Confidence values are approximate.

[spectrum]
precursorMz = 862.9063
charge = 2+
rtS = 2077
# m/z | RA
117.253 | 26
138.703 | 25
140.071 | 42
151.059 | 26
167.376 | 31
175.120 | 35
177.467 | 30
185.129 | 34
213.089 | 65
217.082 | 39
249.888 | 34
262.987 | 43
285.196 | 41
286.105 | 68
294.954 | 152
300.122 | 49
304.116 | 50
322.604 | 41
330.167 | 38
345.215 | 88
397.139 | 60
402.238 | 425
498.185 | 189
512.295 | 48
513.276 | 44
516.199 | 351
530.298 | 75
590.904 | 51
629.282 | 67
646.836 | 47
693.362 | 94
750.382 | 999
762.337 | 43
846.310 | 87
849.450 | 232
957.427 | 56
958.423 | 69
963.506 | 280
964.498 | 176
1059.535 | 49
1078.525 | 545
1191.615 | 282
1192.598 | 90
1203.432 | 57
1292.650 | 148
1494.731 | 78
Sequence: ETSDTLN[+0.9840]NVGYQGPTK
Confidence: medium, 75%
Other contenders: ETSDTLNN[+0.9840]VGYQGPTK [very low, 25%]
Protein match: Leucine-rich repeat flightless-interacting protein 1 (LRRFIP1, Q32MZ4); Residues: 264-279; Protein's organism: Homo sapiens
Fragment assignments, assuming the first:
m/z 345.215: y3
m/z 402.238: y4
m/z 530.298: y5
m/z 693.362: y6
m/z 750.382: y7
m/z 849.450: y8
m/z 963.506: y9
m/z 1078.525: y10
m/z 1191.615: y11
m/z 1292.650: y12
m/z 646.836: y12 2+
m/z 1494.731: y14
m/z 762.337: b7
m/z 512.295: y5-H2O
m/z 513.276: y5-NH3
m/z 213.089: b2-H2O
m/z 300.122: b3-H2O
m/z 516.199: b5-H2O
m/z 629.282: b6-H2O
m/z 957.427: b9-H2O
m/z 958.423: b9-NH3
m/z 217.082: DT internal
m/z 286.105: TSD-H2O internal
m/z 304.116: TSD internal
m/z 330.167: DTL internal

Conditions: Biological source: Homo sapiens. The method of fragmentation was HCD.